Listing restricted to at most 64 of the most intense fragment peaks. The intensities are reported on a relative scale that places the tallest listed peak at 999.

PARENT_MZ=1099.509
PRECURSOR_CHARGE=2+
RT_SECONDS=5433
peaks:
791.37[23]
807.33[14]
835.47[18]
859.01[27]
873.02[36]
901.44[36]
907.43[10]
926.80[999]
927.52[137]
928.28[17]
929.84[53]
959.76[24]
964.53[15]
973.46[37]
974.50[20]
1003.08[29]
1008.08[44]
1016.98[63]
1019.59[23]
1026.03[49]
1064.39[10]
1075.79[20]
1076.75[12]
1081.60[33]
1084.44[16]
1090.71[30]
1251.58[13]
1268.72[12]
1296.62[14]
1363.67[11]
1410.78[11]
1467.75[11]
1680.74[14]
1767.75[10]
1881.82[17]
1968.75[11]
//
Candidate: [TMT6plex]-SNSGPYR[Dimethyl]GGYGGGGGYGGSSF - probable, 85%
PTMs: a TMT 6/10/11-plex tag on the N-terminus and dimethylation on R7
Chemical formula: C93[13C]4H137N26[15N]O32
Calculated mass: 2197.0027 Da
Protein match: Heterogeneous nuclear ribonucleoprotein A0 (HNRNPA0, Q13151)
Residues: 285-305
Species: Homo sapiens
Observed mass: 2197.003 Da
Order taken from the database: S1-R7, G8-Y10, G18-S19
Interpreted peaks: b7 1019.59; b10 1296.62; b12 1410.78; b13 1467.75; b15^2 791.37; b16^2 873.02; b17^2 901.44; b19^2 973.46; b20^2 1016.98; precursor-18^2 1090.71

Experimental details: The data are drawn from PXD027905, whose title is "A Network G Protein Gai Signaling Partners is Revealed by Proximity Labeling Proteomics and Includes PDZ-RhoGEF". The sample comes from Homo sapiens. Peptides were produced with trypsin as the protease. Instrument used: Orbitrap Fusion. Fragmentation used: CID. Low-resolution MS/MS; allow 0.5 m/z on fragment masses.